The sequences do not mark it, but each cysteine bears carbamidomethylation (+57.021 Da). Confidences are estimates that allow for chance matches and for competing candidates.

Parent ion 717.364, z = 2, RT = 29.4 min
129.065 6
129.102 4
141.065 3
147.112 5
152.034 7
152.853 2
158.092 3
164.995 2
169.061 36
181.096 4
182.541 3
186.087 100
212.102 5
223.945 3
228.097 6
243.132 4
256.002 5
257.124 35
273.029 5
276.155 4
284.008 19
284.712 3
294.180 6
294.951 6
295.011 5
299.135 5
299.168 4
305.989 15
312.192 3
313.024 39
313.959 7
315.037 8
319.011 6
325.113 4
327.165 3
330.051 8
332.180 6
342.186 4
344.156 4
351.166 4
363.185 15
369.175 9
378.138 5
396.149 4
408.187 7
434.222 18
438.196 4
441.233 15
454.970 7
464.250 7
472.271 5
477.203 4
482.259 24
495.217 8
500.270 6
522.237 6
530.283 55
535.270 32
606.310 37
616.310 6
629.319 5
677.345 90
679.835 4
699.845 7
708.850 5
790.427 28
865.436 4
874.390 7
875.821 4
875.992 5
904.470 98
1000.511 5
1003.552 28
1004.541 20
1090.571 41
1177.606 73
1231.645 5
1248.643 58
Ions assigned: y1 +K = 147.11 | y2 +E = 276.16 | y3 +S = 363.19 | y4 +A = 434.22 | y5 +T = 535.27 | y6 +A = 606.31 | y7 +A = 677.35 | y8 +I = 790.43 | y9 +N = 904.47 | y11 +SV = 1090.57 | y12 +S = 1177.61 | y13 +A = 1248.64 | b2 +GQ = 186.09 | b3 +A = 257.12 | b4 +S = 344.16 | b11 = 1000.51 | y1-H2O = 129.10 | y13-NH3^2 = 616.31 | b2-NH3 = 169.06 | a2 = 158.09 | precursor-NH3^2 = 708.85
Leading candidate: GQASSVNIAATASEK (very strong, 99%)
Formula: C58H100N18O24
Share of listed intensity explained: 60%

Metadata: Species: Homo sapiens. Fragmentation type: HCD.